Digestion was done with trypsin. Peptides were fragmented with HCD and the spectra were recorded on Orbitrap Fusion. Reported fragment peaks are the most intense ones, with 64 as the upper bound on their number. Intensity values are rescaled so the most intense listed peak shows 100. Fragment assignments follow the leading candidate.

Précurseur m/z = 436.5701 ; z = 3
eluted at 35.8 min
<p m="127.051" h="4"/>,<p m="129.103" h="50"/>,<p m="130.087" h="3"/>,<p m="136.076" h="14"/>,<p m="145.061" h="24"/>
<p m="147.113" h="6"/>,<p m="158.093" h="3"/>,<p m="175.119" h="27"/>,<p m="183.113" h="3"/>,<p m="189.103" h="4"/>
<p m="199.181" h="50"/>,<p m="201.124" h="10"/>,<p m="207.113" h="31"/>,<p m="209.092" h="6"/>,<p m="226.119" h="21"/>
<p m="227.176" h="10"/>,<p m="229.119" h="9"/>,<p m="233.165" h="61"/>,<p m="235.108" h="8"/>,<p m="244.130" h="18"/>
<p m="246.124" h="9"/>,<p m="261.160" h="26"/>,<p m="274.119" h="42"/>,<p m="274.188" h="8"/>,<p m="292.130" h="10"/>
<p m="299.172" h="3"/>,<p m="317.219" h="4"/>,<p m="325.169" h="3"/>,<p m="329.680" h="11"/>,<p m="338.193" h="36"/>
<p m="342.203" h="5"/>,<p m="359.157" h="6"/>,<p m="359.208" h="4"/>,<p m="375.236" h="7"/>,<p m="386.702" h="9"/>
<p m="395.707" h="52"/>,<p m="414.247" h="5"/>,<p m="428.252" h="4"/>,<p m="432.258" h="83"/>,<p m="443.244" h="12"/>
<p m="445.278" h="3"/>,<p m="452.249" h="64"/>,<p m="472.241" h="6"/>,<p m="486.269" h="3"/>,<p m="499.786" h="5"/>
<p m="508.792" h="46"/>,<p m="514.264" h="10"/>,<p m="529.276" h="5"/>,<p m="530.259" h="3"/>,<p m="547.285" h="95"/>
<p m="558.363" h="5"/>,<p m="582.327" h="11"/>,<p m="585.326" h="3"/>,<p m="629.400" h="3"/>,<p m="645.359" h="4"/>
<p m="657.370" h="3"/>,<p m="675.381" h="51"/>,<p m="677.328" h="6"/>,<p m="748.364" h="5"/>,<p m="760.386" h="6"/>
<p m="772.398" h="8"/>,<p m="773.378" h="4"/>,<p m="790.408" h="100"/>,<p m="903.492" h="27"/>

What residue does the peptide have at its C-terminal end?
That is arginine (R).

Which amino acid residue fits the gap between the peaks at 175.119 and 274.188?
The spacing comes out at 99.069. That corresponds to valine (V), residue mass 99.068.

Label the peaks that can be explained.
175.119 [y1 +R], 274.188 [y2 +V], 375.236 [y3 +T], 432.258 [y4 +G], 547.285 [y5 +D], 675.381 [y6 +K], 338.193 [y6 2+], 790.408 [y7 +D], 395.707 [y7 2+], 903.492 [y8 +I], 452.249 [y8 2+], 508.792 [y9 2+ +L], 582.327 [y10 2+ +F], 145.061 [b2 +GS], 292.130 [b3 +F], 158.093 [y1-NH3], 414.247 [y4-H2O], 529.276 [y5-H2O], 530.259 [y5-NH3], 657.370 [y6-H2O], 329.680 [y6-NH3 2+], 772.398 [y7-H2O], 773.378 [y7-NH3], 386.702 [y7-H2O 2+], 443.244 [y8-H2O 2+], 499.786 [y9-H2O 2+], 127.051 [b2-H2O], 274.119 [b3-H2O], 183.113 [int TV-H2O], 199.181 [int LI-CO], 201.124 [int TV], 207.113 [int SF-CO], 227.176 [int LI], 229.119 [int ID], 233.165 [int FL-CO], 235.108 [int SF], 244.130 [int DK], 261.160 [int FL], 342.203 [int LID], 359.157 [int DKD], 472.241 [int IDKD]

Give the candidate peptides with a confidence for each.
* GSFLIDKDGTVR: 0.99
Likely co-fragmented peptide: LRDEYALQGIK, 3+, precursor 435.91. Ions: 147.113 [y1], 317.219 [y3], 445.278 [y4], 514.264 [b4], 558.363 [y5], 629.400 [y6], 677.328 [b5], 748.364 [b6]